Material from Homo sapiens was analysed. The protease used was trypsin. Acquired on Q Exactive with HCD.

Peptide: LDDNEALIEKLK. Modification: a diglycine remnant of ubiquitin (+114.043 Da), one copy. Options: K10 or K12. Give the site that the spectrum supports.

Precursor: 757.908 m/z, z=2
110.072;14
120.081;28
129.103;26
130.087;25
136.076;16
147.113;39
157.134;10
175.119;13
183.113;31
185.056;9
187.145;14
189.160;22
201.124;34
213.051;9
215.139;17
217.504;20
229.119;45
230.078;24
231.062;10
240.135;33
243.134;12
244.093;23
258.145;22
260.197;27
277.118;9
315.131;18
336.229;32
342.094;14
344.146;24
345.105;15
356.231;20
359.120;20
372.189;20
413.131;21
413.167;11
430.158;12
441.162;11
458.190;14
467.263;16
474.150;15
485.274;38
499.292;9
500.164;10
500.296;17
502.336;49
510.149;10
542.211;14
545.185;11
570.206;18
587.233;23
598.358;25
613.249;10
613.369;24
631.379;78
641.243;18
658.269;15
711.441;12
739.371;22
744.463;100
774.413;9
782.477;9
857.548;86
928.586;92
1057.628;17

A modification at K10 accounts for y1+ at 147.113 and y2+ at 260.197, whereas one at K12 does not. The modification resides on K10; written in full, LDDNEALIEK(+114.04)LK.

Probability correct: 99%
What each peak is: y1-H2O+ = 129.103, y1-NH3+ = 130.087, y1+ = 147.113, a2+ = 201.124, internal IE-CO = 215.139, b2+ = 229.119, internal DN = 230.078, internal DD = 231.062, internal IE = 243.134, internal NE = 244.093, y2+ = 260.197, internal NEA = 315.131, b3+ = 344.146, internal DDN = 345.105, internal K(+114.04)L = 356.231, internal DNE = 359.120, internal EK(+114.04) = 372.189, internal DNEA = 430.158, b4-NH3+ = 441.162, b4+ = 458.190, internal IEK(+114.04)-H2O = 467.263, internal DDNE = 474.150, internal IEK(+114.04) = 485.274, y3+ = 502.336, b5-NH3+ = 570.206, b5+ = 587.233, internal LIEK(+114.04) = 598.358, y4-H2O+ = 613.369, y4+ = 631.379, b6-NH3+ = 641.243, b6+ = 658.269, y5+ = 744.463, y6+ = 857.548, y7+ = 928.586, y8+ = 1057.628